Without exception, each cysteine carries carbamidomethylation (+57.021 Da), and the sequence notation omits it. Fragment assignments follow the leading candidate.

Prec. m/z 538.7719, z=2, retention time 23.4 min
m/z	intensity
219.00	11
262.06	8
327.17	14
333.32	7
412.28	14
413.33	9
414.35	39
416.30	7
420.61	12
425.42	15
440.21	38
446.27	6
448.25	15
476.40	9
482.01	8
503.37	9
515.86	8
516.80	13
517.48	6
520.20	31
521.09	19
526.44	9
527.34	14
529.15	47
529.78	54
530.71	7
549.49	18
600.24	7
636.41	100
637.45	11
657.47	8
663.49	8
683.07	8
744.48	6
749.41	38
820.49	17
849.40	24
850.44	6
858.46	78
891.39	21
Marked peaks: b2 at 219.00, b4 at 333.32, y10^2+ at 503.37, prec-H2O^2+ at 529.78, y6 at 657.47, y7 at 744.48, y9 at 858.46
Call: AFGGSDPANIK (90%)
Modified residues: none | Theoretical neutral mass: 1075.5298 Da | Mass error: -0.5 ppm | Cleavages seen: 4 of 10 | Measured neutral mass: 1075.529 Da | Stretches of unproven order: D6-K11

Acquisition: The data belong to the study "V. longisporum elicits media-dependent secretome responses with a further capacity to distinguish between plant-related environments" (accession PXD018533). The origin of the sample is Verticillium longisporum. Supernatant proteins precipitated with TCA/acetone, separated by 12% SDS-PAGE, lanes cut into ten slices, in-gel trypsin digestion; C18 PepMap nano-LC with LTQ Velos Pro MS/MS; Proteome Discoverer Sequest/Mascot search, spectral counting. Experimental condition: strain: Vl43; material: culture supernatant (exoproteome); medium: simulated xylem medium; time: 4 days in test medium after 4 days pre-culture. Cleavage enzyme: trypsin. These are CID spectra acquired on LTQ Orbitrap Velos. Fragment masses are of low resolution, good to about 0.5 m/z.